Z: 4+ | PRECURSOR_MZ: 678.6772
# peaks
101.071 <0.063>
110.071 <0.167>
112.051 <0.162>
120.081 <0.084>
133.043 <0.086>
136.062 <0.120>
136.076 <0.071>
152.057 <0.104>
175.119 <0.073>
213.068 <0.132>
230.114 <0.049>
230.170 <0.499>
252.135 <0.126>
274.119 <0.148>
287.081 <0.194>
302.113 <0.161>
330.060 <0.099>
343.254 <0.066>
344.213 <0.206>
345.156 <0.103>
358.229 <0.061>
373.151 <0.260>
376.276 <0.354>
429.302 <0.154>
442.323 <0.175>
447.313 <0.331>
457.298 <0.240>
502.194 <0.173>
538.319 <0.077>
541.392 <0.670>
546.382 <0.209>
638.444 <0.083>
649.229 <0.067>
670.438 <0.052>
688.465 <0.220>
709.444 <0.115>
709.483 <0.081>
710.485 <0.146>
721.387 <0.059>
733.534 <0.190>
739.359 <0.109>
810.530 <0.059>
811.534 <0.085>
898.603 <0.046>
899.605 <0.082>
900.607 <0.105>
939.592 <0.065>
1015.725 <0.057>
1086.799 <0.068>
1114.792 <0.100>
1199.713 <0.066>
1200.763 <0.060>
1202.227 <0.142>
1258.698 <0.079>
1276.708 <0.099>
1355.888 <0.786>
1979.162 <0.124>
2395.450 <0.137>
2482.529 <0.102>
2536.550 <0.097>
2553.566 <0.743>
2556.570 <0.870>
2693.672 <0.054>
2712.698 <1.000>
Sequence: [TMT6plex]-K[TMT6plex]K[TMT6plex]AVLFC[Carbamidomethyl]LSEDK[TMT6plex]K[TMT6plex]
How sure: probable, 90%
Other candidates: n/a
Modified residues: a TMT 6/10/11-plex tag on the N-terminus, a TMT 6/10/11-plex tag on K1, a TMT 6/10/11-plex tag on K2, carbamidomethylation on C7, a TMT 6/10/11-plex tag on K12 and a TMT 6/10/11-plex tag on K13
Formula: C110[13C]20H220N23[15N]5O30S
Calculated monoisotopic mass: 2710.6794 Da
Mass error: +0.1 ppm
Intensity explained: 14%
Bonds covered: 4 of 12
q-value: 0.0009
From protein: Cofilin-1 (CFL1, P23528)
Taxon: Homo sapiens
Precursor neutral mass: 2710.680 Da
Residues whose order the peaks leave open: K1-A3, L5-D11
Fragment annotation: 376.276 y1, 733.534 y2, 1015.725 b3, 1114.792 b4, 1979.162 b11, 1086.799 a4, 120.081 Imm-F, 133.043 Imm-C(cam), 230.170 intact tag

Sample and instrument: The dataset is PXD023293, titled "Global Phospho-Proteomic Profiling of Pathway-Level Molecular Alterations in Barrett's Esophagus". The material is from Homo sapiens. Digestion protease: trypsin. Instrument for these spectra: Q Exactive HF-X. Fragments with a clear isotope pattern were recalculated as singly charged ions.